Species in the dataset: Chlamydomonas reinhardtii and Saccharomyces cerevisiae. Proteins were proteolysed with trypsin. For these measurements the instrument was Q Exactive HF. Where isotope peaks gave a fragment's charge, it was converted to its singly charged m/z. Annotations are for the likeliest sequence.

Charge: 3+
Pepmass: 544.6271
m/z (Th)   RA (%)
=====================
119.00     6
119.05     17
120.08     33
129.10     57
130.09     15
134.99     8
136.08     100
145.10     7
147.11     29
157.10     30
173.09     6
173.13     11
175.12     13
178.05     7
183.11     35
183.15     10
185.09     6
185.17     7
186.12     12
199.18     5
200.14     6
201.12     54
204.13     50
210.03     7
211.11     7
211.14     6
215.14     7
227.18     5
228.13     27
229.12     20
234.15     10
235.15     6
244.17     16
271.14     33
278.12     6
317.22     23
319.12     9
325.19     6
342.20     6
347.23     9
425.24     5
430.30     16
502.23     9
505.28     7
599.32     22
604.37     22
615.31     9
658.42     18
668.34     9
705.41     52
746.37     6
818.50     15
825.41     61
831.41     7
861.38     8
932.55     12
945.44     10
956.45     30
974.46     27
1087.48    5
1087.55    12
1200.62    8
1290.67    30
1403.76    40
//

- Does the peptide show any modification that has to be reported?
  None to report.

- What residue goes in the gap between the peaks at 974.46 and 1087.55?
  Gap: 113.09 | Match: leucine or isoleucine (L/I) | Residue mass: 113.08

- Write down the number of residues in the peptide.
  Residues: 14.

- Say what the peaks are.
  147.11 (y1+ +K); 204.13 (y2+ +G); 317.22 (y3+ +L); 430.30 (y4+ +L); 658.42 (y6+ +ID); 1290.67 (y11+); 1403.76 (y12+ +L); 229.12 (b2+ +EV); 342.20 (b3+ +L); 974.46 (b8+); 1087.55 (b9+ +I); 129.10 (y1-H2O+); 130.09 (y1-NH3+); 186.12 (y2-H2O+); 211.11 (b2-H2O+); 425.24 (b4-H2O+); 825.41 (b7-H2O+); 956.45 (b8-H2O+); 201.12 (a2+); 502.23 (int TRED)

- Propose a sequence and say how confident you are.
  {"EVLTREDMIDLLGK": "99%"}

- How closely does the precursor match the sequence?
  The mass error is -0.3 ppm, as the calculated m/z is 544.6273.

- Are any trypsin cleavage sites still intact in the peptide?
  Missed cleavages: 1; C-terminal to R5.

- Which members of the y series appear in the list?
  y1, y2, y3, y4, y6, y11 and y12.

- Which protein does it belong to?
  Mitochondrial inner membrane m-AAA protease component YTA12 (YTA12, P40341, Saccharomyces cerevisiae), residues 772 to 785.